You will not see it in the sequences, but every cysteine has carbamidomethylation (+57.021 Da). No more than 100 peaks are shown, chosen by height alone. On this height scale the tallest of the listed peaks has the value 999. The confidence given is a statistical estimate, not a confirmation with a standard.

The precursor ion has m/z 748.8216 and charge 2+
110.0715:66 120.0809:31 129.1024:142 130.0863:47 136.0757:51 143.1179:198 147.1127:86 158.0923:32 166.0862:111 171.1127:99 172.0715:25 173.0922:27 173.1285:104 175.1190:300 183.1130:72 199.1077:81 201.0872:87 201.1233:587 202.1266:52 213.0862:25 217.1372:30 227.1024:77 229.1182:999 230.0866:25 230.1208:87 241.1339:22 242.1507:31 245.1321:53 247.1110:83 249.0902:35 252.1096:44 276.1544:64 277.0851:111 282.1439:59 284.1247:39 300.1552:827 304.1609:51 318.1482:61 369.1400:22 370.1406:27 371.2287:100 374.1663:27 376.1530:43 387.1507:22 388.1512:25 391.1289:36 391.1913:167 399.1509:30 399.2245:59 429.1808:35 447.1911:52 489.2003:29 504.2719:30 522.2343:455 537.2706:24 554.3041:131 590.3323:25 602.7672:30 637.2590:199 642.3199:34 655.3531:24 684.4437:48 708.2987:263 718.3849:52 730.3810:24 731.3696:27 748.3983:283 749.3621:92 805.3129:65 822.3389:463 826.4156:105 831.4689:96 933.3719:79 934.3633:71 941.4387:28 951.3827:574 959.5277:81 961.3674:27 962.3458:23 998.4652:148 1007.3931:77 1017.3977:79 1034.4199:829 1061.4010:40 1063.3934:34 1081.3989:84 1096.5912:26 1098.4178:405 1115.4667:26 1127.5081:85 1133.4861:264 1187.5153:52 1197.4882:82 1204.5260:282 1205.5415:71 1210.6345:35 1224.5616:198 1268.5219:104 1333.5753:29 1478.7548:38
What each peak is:
| m/z | ion |
|---|---|
| 143.12 | AV-CO internal |
| 158.09 | y(1)-NH3 |
| 171.11 | AV internal |
| 173.09 | EA-CO internal |
| 175.12 | y(1) |
| 201.09 | EA internal |
| 201.12 | a(2) |
| 202.13 | a(2) isotope |
| 229.12 | b(2) |
| 230.12 | b(2) isotope |
| 247.11 | VM(+15.99) internal |
| 249.09 | M(+15.99)E-CO internal |
| 277.09 | M(+15.99)E internal |
| 282.14 | b(3)-H2O |
| 300.16 | b(3) |
| 304.16 | y(2) |
| 318.15 | AVM(+15.99) internal |
| 371.23 | a(4) |
| 374.17 | y(3)-NH3 |
| 376.15 | VM(+15.99)E internal |
| 391.13 | M(+15.99)EN internal |
| 391.19 | y(3) |
| 399.22 | b(4) |
| 447.19 | EAVM(+15.99) internal |
| 522.23 | y(4) |
| 637.26 | y(5) |
| 708.30 | y(6) |
| 805.31 | y(7)-NH3 |
| 822.34 | y(7) |
| 933.37 | y(8)-H2O |
| 934.36 | y(8)-NH3 |
| 951.38 | y(8) |
| 1034.42 | y(9)-CH4SO |
| 1081.40 | y(9)-NH3 |
| 1098.42 | y(9) |
| 1133.49 | y(10)-CH4SO |
| 1197.49 | y(10) |
| 1204.53 | y(11)-CH4SO |
| 1268.52 | y(11) |
| 1333.58 | y(12)-CH4SO |
Peptide: VEAVM(+15.99)ENADMSER 0.99
Calculated mass: 1495.6283 Da | Matched intensity: 71% | Backbone bonds with an ion: 11 of 12 | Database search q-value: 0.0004 | Neutral mass: 1495.629 Da | Residues the ladder does not order: V1-E2

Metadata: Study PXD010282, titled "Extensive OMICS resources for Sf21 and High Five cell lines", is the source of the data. Species in the dataset: Spodoptera frugiperda and Trichoplusia ni. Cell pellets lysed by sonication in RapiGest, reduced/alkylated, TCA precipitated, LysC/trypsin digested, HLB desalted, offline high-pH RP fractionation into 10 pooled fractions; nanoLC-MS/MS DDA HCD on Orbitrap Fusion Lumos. Sample details: strain: Sf21; material: cells; extract: tryptic peptides, high pH reversed-phase prefractionated; method: MaxQuant Andromeda peak list, HCD FTMS. Proteolysis was carried out with trypsin. Where isotope peaks gave a fragment's charge, it was converted to its singly charged m/z.